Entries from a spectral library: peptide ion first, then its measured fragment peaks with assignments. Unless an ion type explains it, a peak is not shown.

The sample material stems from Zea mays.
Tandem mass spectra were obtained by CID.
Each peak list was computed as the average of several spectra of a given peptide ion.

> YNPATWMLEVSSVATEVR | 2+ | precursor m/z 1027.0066
375.163  999 <b3>
504.268  170 <y4>
547.246  309 <b5>
575.305  388 <y5>
715.310  249 <b6-18>
716.303  357 <b6-17>
733.325  147 <b6>
761.403  500 <y7>
762.397  149 <y7 13C>
848.439  711 <y8>
864.359  427 <b7>
865.350  161 <b7 13C>
888.444  869 <y16^2+>
936.936  179 <y17-17^2+>
947.501  490 <y9>
977.435  531 <b8>
1058.524  248 <y10-18>
1076.536  206 <y10>
1077.555  146 <y10 13C>
1106.482  219 <b9>
1189.640  256 <y11>
1205.561  142 <b10>
1206.556  146 <b10 13C>
1292.581  171 <b11>
Conf.: 0.99

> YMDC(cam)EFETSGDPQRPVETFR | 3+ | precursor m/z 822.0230
267.111  517 <a2>
295.106  148 <b2>
407.099  125 <internal-MDC(cam)>
565.302  508 <y9^2+>
651.333  153 <y5>
685.635  100 <y17^3+>
694.837  415 <y12^2+>
699.201  482 <b5>
745.359  413 <y13^2+>
748.391  101 <y6>
809.880  999 <y14^2+>
816.335  229 <prec-17^3+>
816.680  296 <prec-17^3+ 13C>
818.264  151 <a6>
846.262  464 <b6>
883.410  400 <y15^2+>
947.932  169 <y16^2+>
948.429  339 <y16^2+ 13C>
975.320  184 <b7>
1027.949  130 <y17^2+>
1085.463  965 <y18^2+>
1150.979  123 <y19^2+>
1227.588  96 <y10-17>
Conf.: 0.99

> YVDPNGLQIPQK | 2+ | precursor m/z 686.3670
235.139  445 <a2>
372.218  734 <y3>
378.162  235 <b3>
382.198  80 <internal-PNGL>
497.781  548 <y9^2+>
510.260  135 <internal-PNGLQ>
546.282  144 <y10-18^2+>
555.295  244 <y10^2+>
555.793  336 <y10^2+ 13C>
604.822  63 <y11^2+>
613.358  280 <y5>
646.275  63 <b6>
677.346  77 <prec-18^2+>
726.444  95 <y6>
759.359  173 <b7>
783.461  207 <y7>
887.409  165 <b8>
897.510  120 <y8>
994.552  999 <y9>
1000.495  133 <b9>
1109.577  627 <y10>
1208.641  67 <y11>
Conf.: 0.99